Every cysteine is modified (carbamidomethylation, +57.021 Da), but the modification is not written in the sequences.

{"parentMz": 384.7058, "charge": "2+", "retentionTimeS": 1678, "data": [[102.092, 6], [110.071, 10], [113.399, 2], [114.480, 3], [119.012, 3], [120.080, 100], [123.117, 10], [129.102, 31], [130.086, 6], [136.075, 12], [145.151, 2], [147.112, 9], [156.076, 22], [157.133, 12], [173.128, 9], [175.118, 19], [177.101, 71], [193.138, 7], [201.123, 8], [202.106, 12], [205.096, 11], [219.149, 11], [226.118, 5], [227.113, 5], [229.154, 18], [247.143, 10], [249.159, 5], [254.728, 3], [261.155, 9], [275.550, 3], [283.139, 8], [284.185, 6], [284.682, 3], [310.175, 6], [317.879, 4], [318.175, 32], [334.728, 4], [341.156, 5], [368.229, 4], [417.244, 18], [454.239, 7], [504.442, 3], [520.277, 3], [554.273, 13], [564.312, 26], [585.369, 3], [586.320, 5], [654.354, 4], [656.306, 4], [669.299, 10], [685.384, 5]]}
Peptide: GFFVGNK
Certainty: 99%
Modifications: none
Formula: C37H53N9O9
Precursor error: +0.5 ppm
Bond coverage: 5 of 6
Precursor neutral mass: 767.397 Da
Order taken from the database: G1-F2
Marked peaks:
120.080,imm. F
129.102,y1-H2O
130.086,y1-NH3
147.112,y1
177.101,a2
205.096,b2
219.149,internal FV-CO
247.143,internal FV
261.155,y2
318.175,y3
417.244,y4
564.312,y5

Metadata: The sample was obtained from Actinia fragacea. Experimental condition: extract: SDT buffer protein extract, trypsin digest. The enzyme used for digestion was trypsin. Instrument | Q Exactive HF.